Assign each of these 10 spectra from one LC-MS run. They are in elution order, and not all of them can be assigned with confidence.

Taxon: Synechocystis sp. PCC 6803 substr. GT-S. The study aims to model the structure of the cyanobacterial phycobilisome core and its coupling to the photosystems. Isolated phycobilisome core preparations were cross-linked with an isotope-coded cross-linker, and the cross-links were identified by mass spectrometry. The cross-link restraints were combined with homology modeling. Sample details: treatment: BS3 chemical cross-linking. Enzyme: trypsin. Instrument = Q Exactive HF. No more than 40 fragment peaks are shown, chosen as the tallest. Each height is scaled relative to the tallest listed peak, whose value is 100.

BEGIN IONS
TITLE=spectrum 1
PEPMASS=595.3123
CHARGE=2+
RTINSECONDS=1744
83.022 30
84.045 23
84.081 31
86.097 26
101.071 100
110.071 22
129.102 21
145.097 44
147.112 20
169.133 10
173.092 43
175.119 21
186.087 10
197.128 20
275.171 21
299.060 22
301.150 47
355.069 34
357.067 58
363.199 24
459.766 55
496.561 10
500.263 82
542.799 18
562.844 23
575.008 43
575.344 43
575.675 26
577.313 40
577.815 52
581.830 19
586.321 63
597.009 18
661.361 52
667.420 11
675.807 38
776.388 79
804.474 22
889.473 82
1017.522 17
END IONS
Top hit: TAQLN(deam)GQITSR (99%)
Formula: C48H84N16O19
Error: +0.2 ppm
Cleavages seen: 6 of 10
Protein match: Slr2144 protein (slr2144, P73681)
Residues: 169-179
Peak annotations:
Q-NH3 immonium: 84.05
L/I immonium: 86.10
Q immonium: 101.07
a2: 145.10
b2: 173.09
y1: 175.12
int. GQ: 186.09
b3: 301.15
y3: 363.20
y9-H2O²⁺: 500.26
y6: 661.36
y7: 776.39
y8: 889.47
y9: 1017.52

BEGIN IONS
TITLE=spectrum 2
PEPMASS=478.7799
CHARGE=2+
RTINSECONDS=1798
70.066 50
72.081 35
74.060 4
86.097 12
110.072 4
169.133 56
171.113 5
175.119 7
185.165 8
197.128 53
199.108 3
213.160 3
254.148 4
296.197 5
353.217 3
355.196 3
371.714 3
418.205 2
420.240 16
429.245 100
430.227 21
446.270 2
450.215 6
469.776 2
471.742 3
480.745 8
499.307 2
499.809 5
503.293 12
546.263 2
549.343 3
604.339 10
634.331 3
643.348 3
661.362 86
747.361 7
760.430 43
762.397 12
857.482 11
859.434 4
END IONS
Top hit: VPVGTGTLGR (99%)
Formula: C41H73N13O13
Error: +0.2 ppm
Cleavages seen: 7 of 9
Protein match: ATP synthase subunit beta (atpD, P26527)
Residues: 90-99
Peak annotations:
P immonium: 70.07
V immonium: 72.08
T immonium: 74.06
L/I immonium: 86.10
a2: 169.13
int. LG: 171.11
y1: 175.12
b2: 197.13
int. PVG: 254.15
b3: 296.20
b4: 353.22
int. PVGT: 355.20
y8-H2O²⁺: 371.71
y9-H2O²⁺: 420.24
y9²⁺: 429.25
y4: 446.27
precursor-H2O²⁺: 469.78
y5: 503.29
y6: 604.34
y7-H2O: 643.35
y7: 661.36
y8: 760.43
y9: 857.48

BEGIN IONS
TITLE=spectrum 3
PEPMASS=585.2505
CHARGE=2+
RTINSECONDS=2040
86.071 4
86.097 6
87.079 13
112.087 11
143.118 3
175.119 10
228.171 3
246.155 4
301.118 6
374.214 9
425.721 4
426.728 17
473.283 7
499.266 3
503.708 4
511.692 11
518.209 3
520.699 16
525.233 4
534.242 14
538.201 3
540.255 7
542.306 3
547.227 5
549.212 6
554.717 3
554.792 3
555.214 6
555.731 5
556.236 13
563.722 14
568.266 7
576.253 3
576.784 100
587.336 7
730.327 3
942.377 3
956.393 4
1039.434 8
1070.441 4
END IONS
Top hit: VALEAC(cam)VQAR with an iron(III) ion in place of three protons (+52.911 Da) (unlocalised) (40%)
Peak annotations:
L/I immonium: 86.10
R-NH3 immonium: 112.09
a2: 143.12
y1: 175.12
y2: 246.16
y3: 374.21
y4: 473.28

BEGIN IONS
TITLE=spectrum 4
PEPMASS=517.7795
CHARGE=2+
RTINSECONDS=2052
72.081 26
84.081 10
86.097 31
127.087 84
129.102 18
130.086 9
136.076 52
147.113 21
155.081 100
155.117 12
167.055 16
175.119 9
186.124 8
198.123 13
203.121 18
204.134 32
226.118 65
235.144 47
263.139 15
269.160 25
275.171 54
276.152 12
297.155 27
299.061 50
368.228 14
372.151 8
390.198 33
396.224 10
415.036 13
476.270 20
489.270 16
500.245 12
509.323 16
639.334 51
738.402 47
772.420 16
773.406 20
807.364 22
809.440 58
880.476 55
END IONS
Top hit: unassigned

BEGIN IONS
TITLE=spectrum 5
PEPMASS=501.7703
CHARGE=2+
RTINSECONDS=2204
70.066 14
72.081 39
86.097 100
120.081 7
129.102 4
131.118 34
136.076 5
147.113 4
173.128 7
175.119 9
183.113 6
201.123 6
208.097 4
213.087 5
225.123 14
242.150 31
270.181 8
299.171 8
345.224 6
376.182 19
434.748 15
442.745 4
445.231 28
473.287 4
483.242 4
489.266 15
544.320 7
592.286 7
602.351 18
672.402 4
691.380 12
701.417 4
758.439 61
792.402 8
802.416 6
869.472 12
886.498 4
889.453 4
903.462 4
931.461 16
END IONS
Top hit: VTE(-h2o)FAQGLR (70%)
Peak annotations:
V immonium: 72.08
L/I immonium: 86.10
F immonium: 120.08
a2: 173.13
y1: 175.12
b2-H2O: 183.11
b2: 201.12
int. QGL: 299.17
y3: 345.22
y4: 473.29
y5: 544.32
y6: 691.38
y7: 802.42
y8: 903.46

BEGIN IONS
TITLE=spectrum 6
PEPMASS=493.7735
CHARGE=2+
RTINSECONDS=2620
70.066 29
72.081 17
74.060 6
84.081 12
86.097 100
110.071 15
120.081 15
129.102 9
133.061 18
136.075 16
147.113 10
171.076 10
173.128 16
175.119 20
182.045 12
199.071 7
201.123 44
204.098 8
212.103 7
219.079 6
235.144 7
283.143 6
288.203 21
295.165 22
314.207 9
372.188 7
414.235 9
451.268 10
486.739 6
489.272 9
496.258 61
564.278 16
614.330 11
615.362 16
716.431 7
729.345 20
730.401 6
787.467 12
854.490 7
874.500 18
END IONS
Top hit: RFPTLPAAN (40%)
Peak annotations:
P immonium: 70.07
T immonium: 74.06
L/I immonium: 86.10
F immonium: 120.08
y1: 133.06
y2: 204.10
y4: 372.19
b5: 615.36
b8: 854.49

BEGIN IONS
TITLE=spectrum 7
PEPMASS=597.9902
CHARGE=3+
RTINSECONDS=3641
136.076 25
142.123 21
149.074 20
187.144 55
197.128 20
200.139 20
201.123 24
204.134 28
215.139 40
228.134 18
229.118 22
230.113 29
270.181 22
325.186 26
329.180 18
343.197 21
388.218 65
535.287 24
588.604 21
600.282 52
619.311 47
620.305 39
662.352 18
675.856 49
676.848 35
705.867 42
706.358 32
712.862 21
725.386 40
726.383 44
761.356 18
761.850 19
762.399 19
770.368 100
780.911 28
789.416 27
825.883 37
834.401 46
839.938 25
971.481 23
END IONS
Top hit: ITQVIGPVIDAQFPSGK with a sodium ion in place of a proton (+21.982 Da); the site is not settled (90%)
Protein match: ATP synthase subunit beta (atpD, P26527)
Residues: 13-29
Peak annotations:
a2: 187.14
b2-H2O: 197.13
y2: 204.13
b2: 215.14
int. VIG: 270.18
b3-H2O: 325.19
int. TQV: 329.18
b3: 343.20
y4: 388.22
y5: 535.29
y12²⁺: 619.31
y13²⁺: 675.86
y14²⁺: 725.39
y15-NH3²⁺: 780.91
y15²⁺: 789.42
y16²⁺: 839.94

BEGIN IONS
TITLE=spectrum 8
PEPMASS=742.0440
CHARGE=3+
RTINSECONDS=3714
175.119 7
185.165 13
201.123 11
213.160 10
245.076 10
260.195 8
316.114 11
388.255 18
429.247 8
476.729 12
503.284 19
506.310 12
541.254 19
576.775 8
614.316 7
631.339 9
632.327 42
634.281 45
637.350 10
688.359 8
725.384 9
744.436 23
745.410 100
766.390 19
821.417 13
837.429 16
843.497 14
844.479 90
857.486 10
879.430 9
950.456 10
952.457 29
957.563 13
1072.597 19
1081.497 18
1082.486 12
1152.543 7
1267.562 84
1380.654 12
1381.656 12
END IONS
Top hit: not identified

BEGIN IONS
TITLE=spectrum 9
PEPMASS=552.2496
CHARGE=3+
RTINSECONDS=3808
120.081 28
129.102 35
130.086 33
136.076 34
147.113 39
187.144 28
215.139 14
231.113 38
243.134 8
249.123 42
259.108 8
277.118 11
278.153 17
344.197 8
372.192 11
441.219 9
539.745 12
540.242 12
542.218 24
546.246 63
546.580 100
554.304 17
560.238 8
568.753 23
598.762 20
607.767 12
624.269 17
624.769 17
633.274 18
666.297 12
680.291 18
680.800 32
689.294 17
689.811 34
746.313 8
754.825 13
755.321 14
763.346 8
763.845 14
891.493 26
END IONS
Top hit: unassigned

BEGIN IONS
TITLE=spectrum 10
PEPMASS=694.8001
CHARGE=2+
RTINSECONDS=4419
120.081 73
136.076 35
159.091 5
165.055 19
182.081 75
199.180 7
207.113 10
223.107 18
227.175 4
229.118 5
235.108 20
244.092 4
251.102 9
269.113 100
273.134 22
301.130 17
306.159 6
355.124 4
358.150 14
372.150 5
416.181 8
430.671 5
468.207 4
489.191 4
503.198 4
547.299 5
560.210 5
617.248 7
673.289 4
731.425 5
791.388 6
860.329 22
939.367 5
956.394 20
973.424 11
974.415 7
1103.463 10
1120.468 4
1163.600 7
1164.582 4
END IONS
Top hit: NWGMQQDLFSY (99%)
Formula: C63H85N15O19S
Error: -0.7 ppm
Cleavages seen: 8 of 10
Protein match: Phycobiliprotein ApcE (apcE, Q55544)
Residues: 410-420
Peak annotations:
F immonium: 120.08
Y immonium: 136.08
W immonium: 159.09
y1: 182.08
int. FS-CO: 207.11
int. DL: 229.12
int. FS: 235.11
int. QD: 244.09
y2-H2O: 251.10
y2: 269.11
a2: 273.13
b2: 301.13
b3: 358.15
int. QQD: 372.15
y3: 416.18
b4: 489.19
b5: 617.25
b7: 860.33
b8-NH3: 956.39
b8: 973.42
b9-NH3: 1103.46